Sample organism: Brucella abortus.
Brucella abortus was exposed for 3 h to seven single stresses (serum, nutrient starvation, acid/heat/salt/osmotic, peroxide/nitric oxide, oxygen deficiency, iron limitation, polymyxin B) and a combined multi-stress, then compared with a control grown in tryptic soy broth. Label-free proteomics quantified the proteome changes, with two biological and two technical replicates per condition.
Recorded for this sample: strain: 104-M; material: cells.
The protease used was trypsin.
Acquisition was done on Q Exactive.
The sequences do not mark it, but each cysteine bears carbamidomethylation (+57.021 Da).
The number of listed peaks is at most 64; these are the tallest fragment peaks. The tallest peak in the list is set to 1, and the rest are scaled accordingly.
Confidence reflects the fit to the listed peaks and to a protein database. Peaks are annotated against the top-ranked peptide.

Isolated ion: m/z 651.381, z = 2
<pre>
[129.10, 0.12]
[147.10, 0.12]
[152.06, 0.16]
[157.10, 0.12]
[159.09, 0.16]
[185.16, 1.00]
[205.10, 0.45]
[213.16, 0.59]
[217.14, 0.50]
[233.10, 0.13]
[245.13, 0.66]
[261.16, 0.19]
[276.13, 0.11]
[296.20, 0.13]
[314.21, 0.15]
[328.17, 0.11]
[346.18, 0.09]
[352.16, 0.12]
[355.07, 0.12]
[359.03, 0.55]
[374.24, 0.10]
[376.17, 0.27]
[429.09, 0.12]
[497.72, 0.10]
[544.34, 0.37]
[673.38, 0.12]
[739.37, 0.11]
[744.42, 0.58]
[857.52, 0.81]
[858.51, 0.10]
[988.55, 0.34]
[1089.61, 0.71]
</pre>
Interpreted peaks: 261.16 -> y2 +NK | 374.24 -> y3 +L | 544.34 -> y5 +GL | 673.38 -> y6 +E | 744.42 -> y7 +A | 857.52 -> y8 +L | 988.55 -> y9 +M | 1089.61 -> y10 +T | 213.16 -> b2 +VL | 314.21 -> b3 +T | 129.10 -> y1-H2O | 296.20 -> b3-H2O | 205.10 -> internal TM-CO | 217.14 -> internal ML-CO | 233.10 -> internal TM | 245.13 -> internal ML | 328.17 -> internal LTM-H2O | 346.18 -> internal LTM
Likeliest peptide: VLTMLAEGLLNK (prob. 99%)
PTMs: none
Calculated mass: 1300.7425 Da
Share of listed intensity explained: 66%
Cleavages seen: 8 of 11
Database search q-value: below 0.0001
Protein match: Flagellar transcriptional regulator FtcR (BruAb1_0341, Q57F43)
Position in protein: 156-167
Species: Brucella abortus
Neutral mass: 1300.747 Da